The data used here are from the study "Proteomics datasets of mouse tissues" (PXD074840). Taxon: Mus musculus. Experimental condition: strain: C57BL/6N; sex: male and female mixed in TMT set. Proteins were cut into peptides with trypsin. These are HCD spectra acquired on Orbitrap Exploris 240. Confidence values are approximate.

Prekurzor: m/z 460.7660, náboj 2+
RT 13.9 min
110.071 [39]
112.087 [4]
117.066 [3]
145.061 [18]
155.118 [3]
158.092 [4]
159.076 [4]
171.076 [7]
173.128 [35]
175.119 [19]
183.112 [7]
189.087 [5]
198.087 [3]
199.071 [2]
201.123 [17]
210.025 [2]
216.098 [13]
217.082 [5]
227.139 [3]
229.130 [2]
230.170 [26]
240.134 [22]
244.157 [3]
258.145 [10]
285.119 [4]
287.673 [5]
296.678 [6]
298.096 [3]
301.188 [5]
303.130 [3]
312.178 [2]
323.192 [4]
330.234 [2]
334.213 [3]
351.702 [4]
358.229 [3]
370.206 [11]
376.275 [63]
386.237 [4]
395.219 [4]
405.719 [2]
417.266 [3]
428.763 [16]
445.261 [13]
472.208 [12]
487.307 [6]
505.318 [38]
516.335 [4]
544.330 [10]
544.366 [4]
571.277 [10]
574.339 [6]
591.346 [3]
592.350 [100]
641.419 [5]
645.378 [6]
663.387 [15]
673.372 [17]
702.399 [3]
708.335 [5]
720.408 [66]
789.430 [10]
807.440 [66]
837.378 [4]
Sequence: ISGASEK[+229.1629] (0.99)
Modified residues: a TMT 6/10/11-plex tag on K7; Formula: C36[13C]4H70N9[15N]O14; Explained intensity: 70%; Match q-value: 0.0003; Neutral mass: 919.517 Da; Order not shown by the fragments: none
Interpreted peaks: 592.350 [y3]; 807.440 [y6]; 720.408 [y5]; 376.275 [y1]; 505.318 [y2]; 173.128 [a2]; 230.170 [tag ion]; 240.134 [b3-H2O]; 145.061 [internal SG]; 201.123 [b2]; 663.387 [y4]; 216.098 [internal SGA]; 258.145 [b3]; 789.430 [y6-H2O]; 183.112 [b2-H2O]; 645.378 [y4-H2O]; 574.339 [y3-H2O]; 487.307 [y2-H2O]; 189.087 [internal SE-CO]; 217.082 [internal SE]; 351.702 [y5-H2O^2+]; 159.076 [internal AS]; 395.219 [y6-H2O^2+]; 323.192 [y4-H2O^2+]; 198.087 [internal SGA-H2O]; 702.399 [y5-H2O]; 303.130 [internal SGAS]; 117.066 [internal SG-CO]; 199.071 [internal SE-H2O]